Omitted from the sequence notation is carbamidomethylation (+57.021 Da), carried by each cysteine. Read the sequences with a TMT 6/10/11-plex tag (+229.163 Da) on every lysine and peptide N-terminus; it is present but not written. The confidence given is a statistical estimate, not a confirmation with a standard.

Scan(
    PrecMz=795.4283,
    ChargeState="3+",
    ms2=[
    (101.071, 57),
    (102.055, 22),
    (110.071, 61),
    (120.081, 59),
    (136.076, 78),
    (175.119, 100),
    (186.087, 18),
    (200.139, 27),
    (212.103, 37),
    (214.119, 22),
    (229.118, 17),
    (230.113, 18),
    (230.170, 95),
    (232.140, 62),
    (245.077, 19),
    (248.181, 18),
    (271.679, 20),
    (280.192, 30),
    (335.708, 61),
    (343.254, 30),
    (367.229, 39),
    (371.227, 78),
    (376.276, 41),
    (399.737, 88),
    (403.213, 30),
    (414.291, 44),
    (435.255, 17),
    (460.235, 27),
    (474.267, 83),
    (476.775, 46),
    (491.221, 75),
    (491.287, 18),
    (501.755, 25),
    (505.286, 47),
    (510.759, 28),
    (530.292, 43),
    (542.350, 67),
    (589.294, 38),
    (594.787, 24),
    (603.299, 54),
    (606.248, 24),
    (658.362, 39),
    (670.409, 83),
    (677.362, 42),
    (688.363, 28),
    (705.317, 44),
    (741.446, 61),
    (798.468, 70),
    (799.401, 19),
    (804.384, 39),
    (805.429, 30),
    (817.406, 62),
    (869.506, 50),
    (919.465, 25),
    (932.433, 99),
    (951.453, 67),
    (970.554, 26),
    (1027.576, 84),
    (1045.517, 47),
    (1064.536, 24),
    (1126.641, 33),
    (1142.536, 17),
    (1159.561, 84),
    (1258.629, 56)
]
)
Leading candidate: LAQQAGATGVVNIDEVDLEGR - 99%
Modifications: only the fixed ones | Formula: C98[13C]4H171N28[15N]O36 | Calculated monoisotopic mass: 2383.2546 Da | Source protein: Lamin B2 (Lmnb2, D3ZLC1) | Protein positions: 460-480 | Precursor neutral mass: 2383.263 Da | Residues whose order the peaks leave open: L18-E19
Peaks accounted for: 101.07 (immonium Q), 102.06 (immonium E), 175.12 (y1+), 212.10 (GAT-H2O internal), 214.12 (VN internal), 229.12 (ID internal), 230.11 (GAT internal), 230.17 (whole tag), 232.14 (y2+), 245.08 (DE internal), 343.25 (b1+), 414.29 (b2+), 474.27 (y4+), 542.35 (b3+), 589.29 (y5+), 670.41 (b4+), 688.36 (y6+), 741.45 (b5+), 798.47 (b6+), 799.40 (y7-H2O+), 817.41 (y7+), 869.51 (b7+), 932.43 (y8+), 970.55 (b8+), 1027.58 (b9+), 1045.52 (y9+), 1126.64 (b10+), 1142.54 (y10-NH3+), 1159.56 (y10+), 1258.63 (y11+)

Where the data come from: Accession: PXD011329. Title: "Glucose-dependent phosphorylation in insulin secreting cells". Biological source: Rattus norvegicus. Enzyme: trypsin. The measurements were made on LTQ Orbitrap Elite.